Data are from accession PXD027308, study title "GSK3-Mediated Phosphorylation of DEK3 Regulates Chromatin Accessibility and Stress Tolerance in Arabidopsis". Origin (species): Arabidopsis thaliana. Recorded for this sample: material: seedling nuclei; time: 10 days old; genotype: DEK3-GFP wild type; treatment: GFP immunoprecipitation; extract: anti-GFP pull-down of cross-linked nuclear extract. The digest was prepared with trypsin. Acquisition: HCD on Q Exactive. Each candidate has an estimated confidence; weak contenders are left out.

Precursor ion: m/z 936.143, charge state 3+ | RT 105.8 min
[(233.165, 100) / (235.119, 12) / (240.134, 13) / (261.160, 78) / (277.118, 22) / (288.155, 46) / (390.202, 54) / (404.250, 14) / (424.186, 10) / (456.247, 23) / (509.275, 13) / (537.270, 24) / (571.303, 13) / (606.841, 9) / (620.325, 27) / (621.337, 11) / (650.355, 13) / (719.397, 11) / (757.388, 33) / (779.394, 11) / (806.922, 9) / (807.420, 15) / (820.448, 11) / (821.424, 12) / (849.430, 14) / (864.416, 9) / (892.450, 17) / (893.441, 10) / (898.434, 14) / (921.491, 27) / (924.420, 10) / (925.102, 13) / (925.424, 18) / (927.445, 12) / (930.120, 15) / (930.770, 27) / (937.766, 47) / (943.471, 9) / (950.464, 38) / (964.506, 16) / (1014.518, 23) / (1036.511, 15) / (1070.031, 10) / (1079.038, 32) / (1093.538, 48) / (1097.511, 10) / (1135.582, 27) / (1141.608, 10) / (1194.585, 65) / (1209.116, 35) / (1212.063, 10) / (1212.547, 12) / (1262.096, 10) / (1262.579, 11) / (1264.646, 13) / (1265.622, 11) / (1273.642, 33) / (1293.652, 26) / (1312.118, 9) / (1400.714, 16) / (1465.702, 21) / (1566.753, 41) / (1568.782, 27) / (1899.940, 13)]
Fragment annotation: 233.165: a2, 235.119: int. PH, 261.160: b2, 277.118: int. FE, 288.155: int. TVS, 390.202: b3, 404.250: y3, 424.186: int. FEF, 509.275: a4, 537.270: b4, 571.303: b9^2+, 620.325: y5, 650.355: b5, 719.397: y6, 757.388: b13^2+, 779.394: b6, 806.922: b14^2+, 807.420: b14^2+ iso1, 820.448: y7, 849.430: y23^3+, 921.491: y8, 943.471: b17^2+, 950.464: y18^2+, 1014.518: y19^2+, 1036.511: y9, 1070.031: y20-H2O^2+, 1079.038: y20^2+, 1093.538: y10, 1135.582: y21^2+, 1141.608: b9, 1194.585: y11, 1209.116: y22^2+, 1273.642: y23^2+, 1293.652: y12, 1465.702: y14, 1566.753: y15, 1899.940: y18
Interpretation: LFEFLEKPHVTGDVTGDTTVSEKEK, high, 99%
PTMs: none
Chemical formula: C125H196N30O43
Matched intensity: 71%
Backbone bonds with an ion: 18 of 24
Measured neutral mass: 2805.407 Da
Order taken from the database: L1-F2, P8-H9, G12-D13, S21-E22, K23-K25